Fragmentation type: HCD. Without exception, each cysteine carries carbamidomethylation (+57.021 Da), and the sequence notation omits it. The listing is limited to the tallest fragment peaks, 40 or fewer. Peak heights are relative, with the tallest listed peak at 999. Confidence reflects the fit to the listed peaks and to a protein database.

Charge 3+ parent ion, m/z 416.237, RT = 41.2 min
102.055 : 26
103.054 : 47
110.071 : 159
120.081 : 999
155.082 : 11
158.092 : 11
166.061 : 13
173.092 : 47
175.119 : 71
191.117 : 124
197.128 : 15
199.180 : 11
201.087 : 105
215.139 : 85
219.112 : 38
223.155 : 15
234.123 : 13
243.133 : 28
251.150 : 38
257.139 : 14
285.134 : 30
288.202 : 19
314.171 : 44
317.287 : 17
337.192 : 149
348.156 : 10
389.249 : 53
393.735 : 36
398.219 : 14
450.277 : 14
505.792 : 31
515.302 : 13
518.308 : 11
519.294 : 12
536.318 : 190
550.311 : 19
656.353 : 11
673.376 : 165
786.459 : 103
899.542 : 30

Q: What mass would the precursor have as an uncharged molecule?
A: (m/z − 1.00728) × 3 = 1245.689 Da.

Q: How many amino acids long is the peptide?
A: Number of residues: 10.

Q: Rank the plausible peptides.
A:
#1 FAEILHFTLR 99%

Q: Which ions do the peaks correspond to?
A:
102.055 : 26 imm E
103.054 : 47 n/a
110.071 : 159 imm H
120.081 : 999 imm F
155.082 : 11 n/a
158.092 : 11 y1-NH3
166.061 : 13 n/a
173.092 : 47 int. AE-CO
175.119 : 71 y1
191.117 : 124 a2
197.128 : 15 int. TL-H2O
199.180 : 11 n/a
201.087 : 105 int. AE
215.139 : 85 int. TL
219.112 : 38 b2
223.155 : 15 int. LH-CO
234.123 : 13 n/a
243.133 : 28 int. EI
251.150 : 38 int. LH
257.139 : 14 int. HF-CO
285.134 : 30 int. HF
288.202 : 19 y2
314.171 : 44 int. AEI
317.287 : 17 n/a
337.192 : 149 y5++
348.156 : 10 b3
389.249 : 53 y3
393.735 : 36 y6++
398.219 : 14 int. LHF
450.277 : 14 y7++
505.792 : 31 y8-H2O++
515.302 : 13 n/a
518.308 : 11 y4-H2O
519.294 : 12 y4-NH3
536.318 : 190 y4
550.311 : 19 y9++
656.353 : 11 y5-NH3
673.376 : 165 y5
786.459 : 103 y6
899.542 : 30 y7

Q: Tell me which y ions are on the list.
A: y1, y2, y3, y4, y5, y6, y7 and y9.